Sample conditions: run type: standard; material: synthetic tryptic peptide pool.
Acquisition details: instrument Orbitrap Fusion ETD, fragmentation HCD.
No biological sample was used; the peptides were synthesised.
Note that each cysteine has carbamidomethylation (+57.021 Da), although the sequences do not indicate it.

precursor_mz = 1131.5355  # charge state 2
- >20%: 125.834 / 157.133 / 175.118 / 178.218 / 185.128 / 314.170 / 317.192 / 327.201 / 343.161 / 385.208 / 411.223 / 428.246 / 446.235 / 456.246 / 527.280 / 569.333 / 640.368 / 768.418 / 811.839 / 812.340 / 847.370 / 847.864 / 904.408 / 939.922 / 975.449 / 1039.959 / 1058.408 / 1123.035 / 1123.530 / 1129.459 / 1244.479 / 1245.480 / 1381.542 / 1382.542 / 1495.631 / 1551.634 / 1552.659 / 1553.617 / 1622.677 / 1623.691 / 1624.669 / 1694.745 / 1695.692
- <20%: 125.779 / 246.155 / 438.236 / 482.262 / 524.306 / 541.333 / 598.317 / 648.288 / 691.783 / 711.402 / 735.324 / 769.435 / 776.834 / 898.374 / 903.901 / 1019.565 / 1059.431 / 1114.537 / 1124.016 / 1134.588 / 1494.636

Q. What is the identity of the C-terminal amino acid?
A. Arginine, i.e. R.

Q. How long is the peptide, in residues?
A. Number of residues: 22.

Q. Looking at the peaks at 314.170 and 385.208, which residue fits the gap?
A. The step is 71.038; alanine (A) has residue mass 71.037 and matches it.

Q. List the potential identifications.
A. ALEAALAAGLHDACYSSDEAAR (high, 90%)

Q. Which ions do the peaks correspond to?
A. a2 (157.133); y1 (175.118); b2 (185.128); y2 (246.155); b3 (314.170); y3 (317.192); int AALA (327.201); b4 (385.208); a5 (428.246); b5-H2O (438.236); y4 (446.235); b5 (456.246); a6 (541.333); b6 (569.333); b7 (640.368); y6 (648.288); b8 (711.402); y7 (735.324); b9 (768.418); b9 M+1 (769.435); y15++ (811.839); y15++ M+1 (812.340); y16++ (847.370); y8 (898.374); y17++ (903.901); y9 (1058.408); precursor-NH3++ (1123.035); precursor-NH3++ M+1 (1123.530); precursor-NH3++ M+2 (1124.016); y10 (1129.459); y11 (1244.479); y11 M+1 (1245.480); y12 (1381.542); y12 M+1 (1382.542); y13 (1494.636); y14 (1551.634); y15 (1622.677)

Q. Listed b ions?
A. b2, b3, b4, b5, b6, b7, b8 and b9.

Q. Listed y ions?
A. y1, y2, y3, y4, y6, y7, y8, y9, y10, y11, y12, y13, y14, y15, y16 and y17.

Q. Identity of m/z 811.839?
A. The peak at m/z 811.839 belongs to y15++, i.e. the last 15 residues (AGLHDACYSSDEAAR), charge 2+.